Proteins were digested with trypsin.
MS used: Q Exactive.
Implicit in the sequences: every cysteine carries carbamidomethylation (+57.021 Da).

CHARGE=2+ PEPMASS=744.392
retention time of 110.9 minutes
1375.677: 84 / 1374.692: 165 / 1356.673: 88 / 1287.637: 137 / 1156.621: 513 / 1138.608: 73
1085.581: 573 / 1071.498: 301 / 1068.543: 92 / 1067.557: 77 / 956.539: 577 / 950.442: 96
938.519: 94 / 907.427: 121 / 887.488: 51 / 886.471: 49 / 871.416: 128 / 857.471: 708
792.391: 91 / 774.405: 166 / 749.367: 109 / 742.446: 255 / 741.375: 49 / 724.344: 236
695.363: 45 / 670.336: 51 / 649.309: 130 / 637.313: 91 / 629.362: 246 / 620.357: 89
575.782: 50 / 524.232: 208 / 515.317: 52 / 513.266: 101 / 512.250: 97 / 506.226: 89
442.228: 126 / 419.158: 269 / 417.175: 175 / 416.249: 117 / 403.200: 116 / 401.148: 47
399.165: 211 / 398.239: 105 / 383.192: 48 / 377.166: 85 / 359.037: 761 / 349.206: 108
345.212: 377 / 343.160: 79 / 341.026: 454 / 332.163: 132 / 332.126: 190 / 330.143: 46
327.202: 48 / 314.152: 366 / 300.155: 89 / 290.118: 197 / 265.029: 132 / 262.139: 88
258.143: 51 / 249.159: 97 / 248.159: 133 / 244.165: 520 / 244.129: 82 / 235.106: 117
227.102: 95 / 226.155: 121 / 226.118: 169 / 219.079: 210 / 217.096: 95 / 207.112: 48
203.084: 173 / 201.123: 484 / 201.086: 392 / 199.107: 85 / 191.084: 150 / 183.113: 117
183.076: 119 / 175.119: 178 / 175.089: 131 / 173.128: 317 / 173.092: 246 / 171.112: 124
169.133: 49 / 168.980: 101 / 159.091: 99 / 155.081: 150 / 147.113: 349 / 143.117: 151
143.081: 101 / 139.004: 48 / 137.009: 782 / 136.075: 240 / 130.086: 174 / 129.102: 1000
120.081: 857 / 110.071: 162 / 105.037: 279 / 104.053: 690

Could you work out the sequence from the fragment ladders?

The neutral mass of the precursor (m/z 744.392, 2+) is 1486.769 Da.

From a start of water plus a proton (19.018), the y ions read from the C-terminal end:
y1 147.113: +128.095 = K
y2 244.165: +97.052 = P
y3 345.212: +101.047 = T
y4 416.249: +71.037 = A
y5 515.317: +99.068 = V
y6 629.362: +114.045 = N
y7 742.446: +113.084 = L/I
y8 857.471: +115.025 = D
y9 956.539: +99.068 = V
y10 1085.581: +129.042 = E
y11 1156.621: +71.040 = A
y13 1374.692: +218.071 = possibly A + M(+15.99), or M + S (order not shown)
Last y ion to whole peptide (MH+): 113.08 = L/I

For the b series, read from the N-terminus and start from a proton (1.007):
b2 201.123: +200.116 = possibly L/I + S, or T + V (order not shown)
b3 332.163: +131.040 = M
b4 403.200: +71.037 = A

From b 201.123, y 1374.692 and the neutral mass: 87.03 = S

The match is the peptide ISMAEVDLNVATPK. Its calculated mass is 1486.770 Da. The masses do not tell L from I, so that choice is not read from the ladders.

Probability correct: 99%
Marked peaks:
| m/z | ion |
|---|---|
| 104.05 | imm M |
| 129.10 | y1-H2O |
| 130.09 | y1-NH3 |
| 147.11 | y1 |
| 173.13 | a2 |
| 183.11 | b2-H2O |
| 201.12 | b2 |
| 226.16 | y2-H2O |
| 244.17 | y2 |
| 290.12 | internal SMA |
| 300.16 | internal AEV |
| 314.15 | b3-H2O |
| 327.20 | y3-H2O |
| 332.13 | internal MAE |
| 332.16 | b3 |
| 343.16 | internal DLN |
| 345.21 | y3 |
| 398.24 | y4-H2O |
| 403.20 | b4 |
| 416.25 | y4 |
| 419.16 | internal SMAE |
| 442.23 | internal VDLN |
| 515.32 | y5 |
| 629.36 | y6 |
| 742.45 | y7 |
| 857.47 | y8 |
| 938.52 | y9-H2O |
| 956.54 | y9 |
| 1085.58 | y10 |
| 1138.61 | y11-H2O |
| 1156.62 | y11 |
| 1356.67 | y13-H2O |
| 1374.69 | y13 |